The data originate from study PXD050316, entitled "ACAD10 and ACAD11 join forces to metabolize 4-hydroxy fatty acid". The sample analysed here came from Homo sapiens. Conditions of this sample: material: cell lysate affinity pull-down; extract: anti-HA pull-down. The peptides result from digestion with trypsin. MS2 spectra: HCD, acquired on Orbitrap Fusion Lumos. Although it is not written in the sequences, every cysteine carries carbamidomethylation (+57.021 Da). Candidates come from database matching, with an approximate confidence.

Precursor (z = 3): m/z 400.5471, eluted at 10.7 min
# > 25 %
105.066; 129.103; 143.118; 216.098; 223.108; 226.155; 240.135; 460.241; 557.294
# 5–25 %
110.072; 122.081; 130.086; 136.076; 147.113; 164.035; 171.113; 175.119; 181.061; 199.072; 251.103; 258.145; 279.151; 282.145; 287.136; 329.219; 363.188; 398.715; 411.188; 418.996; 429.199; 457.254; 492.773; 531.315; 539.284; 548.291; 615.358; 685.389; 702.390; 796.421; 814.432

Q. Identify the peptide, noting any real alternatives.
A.
1. SQAVEKPPSEK: confident, 99%

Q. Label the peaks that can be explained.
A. 129.103 y1-H2O | 130.086 y1-NH3 | 143.118 int AV-CO | 147.113 y1 | 171.113 int AV | 199.072 b2-NH3 | 216.098 b2 | 226.155 int KP | 258.145 y2-H2O | 279.151 y5++ | 282.145 int PPS | 287.136 b3 | 363.188 y3 | 398.715 y7-H2O++ | 411.188 int PPSE | 457.254 y8++ | 460.241 y4 | 492.773 y9++ | 539.284 y5-H2O | 548.291 y10-NH3++ | 557.294 y5 | 685.389 y6 | 796.421 y7-H2O | 814.432 y7